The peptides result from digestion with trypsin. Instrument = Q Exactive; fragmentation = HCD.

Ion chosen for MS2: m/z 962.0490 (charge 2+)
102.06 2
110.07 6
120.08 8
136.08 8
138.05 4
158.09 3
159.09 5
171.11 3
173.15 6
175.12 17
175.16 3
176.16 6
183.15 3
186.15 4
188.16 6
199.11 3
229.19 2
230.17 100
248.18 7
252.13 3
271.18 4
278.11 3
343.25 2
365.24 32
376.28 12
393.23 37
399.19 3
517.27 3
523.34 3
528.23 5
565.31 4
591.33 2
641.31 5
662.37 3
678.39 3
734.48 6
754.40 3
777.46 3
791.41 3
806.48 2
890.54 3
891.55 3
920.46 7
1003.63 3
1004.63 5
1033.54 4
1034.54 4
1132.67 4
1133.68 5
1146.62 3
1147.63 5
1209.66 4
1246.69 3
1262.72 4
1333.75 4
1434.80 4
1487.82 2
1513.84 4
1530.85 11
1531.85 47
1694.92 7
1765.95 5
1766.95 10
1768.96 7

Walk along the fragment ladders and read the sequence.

The 2+ precursor ion, m/z 962.0490, has neutral mass 1922.083 Da.

Reading from the C-terminal end, the y series starts at water plus a proton (19.018):
y1 175.12: +156.10 = R
y? 565.31: +390.19 = a gap of unknown composition
y? 678.39: +113.08 = L/I
y? 777.46: +99.07 = V
y? 890.54: +113.08 = L/I
y? 1003.63: +113.09 = L/I
y? 1132.67: +129.04 = E
y? 1530.85: +398.18 = a gap of unknown composition
What remains between the final y ion and the whole peptide (MH+)? 392.24 = Y with the terminal +229.16

b series | from N-terminus | start H+ (1.007):
b1 393.23: +392.22 = Y with the terminal +229.16
b3 591.33: +198.10 = possibly P + T (order not shown)
b4 662.37: +71.04 = A
b5 791.41: +129.04 = E
b6 920.46: +129.05 = E
b7 1033.54: +113.08 = L/I
b8 1146.62: +113.08 = L/I

Putting the steps together: [TMT6plex]-Y<198.10>AEELLVL<390.19>R. This is not a full sequence. Read L as L or I.

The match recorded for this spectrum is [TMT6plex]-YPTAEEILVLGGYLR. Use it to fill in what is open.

PT weighs 198.100, for the gap of 198.10.
GGYL weighs 390.190, for the gap of 390.19.
Calculated mass 1922.072 Da; observed 1922.083 Da.

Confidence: 90%
Ion assignments:
175.12 y1
565.31 y5
678.39 y6
777.46 y7
890.54 y8
1003.63 y9
1132.67 y10
1530.85 y14
393.23 b1
591.33 b3
662.37 b4
791.41 b5
920.46 b6
1033.54 b7
1146.62 b8
158.09 y1-NH3
271.18 y2-NH3
365.24 a1
278.11 int. GGY
399.19 int. PTAE
528.23 int. PTAEE
641.31 int. PTAEEI
102.06 Imm-E
136.08 Imm-Y
230.17 whole tag
891.55 y8 13C
1034.54 b7 13C
1133.68 y10 13C